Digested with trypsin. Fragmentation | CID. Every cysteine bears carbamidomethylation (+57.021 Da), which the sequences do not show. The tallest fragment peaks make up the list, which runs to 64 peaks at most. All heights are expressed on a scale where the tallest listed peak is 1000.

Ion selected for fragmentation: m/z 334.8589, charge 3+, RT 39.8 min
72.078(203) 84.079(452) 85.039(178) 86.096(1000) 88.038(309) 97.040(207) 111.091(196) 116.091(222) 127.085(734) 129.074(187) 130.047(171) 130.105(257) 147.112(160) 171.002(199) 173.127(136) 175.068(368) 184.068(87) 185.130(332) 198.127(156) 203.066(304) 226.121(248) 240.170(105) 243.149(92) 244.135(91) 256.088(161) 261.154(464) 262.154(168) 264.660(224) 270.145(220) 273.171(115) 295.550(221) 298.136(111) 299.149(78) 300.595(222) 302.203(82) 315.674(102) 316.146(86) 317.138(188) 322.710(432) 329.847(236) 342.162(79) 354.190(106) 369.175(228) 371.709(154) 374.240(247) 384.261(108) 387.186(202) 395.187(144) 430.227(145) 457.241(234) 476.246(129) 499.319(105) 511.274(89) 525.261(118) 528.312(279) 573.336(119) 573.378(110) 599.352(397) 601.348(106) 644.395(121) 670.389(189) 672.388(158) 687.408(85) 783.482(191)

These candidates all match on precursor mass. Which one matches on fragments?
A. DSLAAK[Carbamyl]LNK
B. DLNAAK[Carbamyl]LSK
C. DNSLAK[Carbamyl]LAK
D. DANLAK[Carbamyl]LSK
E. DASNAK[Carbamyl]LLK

Answer: A, DSLAAK[Carbamyl]LNK. Matched fragment ions of the b and y series: 9 for A, 1 for B, 2 for C, 1 for D and 1 for E.

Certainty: 90%
Identified fragments: y(1) = 147.112, y(2) = 261.154, y(3) = 374.240, y(4) 2+ = 273.171, y(6) = 687.408, b(2) = 203.066, b(3) = 316.146, b(4) = 387.186, b(7) 2+ = 371.709, y(4)-NH3 = 528.312, y(4)-NH3 2+ = 264.660, y(5)-NH3 = 599.352, y(6)-NH3 = 670.389, y(7)-NH3 = 783.482, b(3)-H2O = 298.136, b(4)-H2O = 369.175, a(1) = 88.038, a(2) = 175.068, immonium K-NH3 = 84.079, immonium L/I = 86.096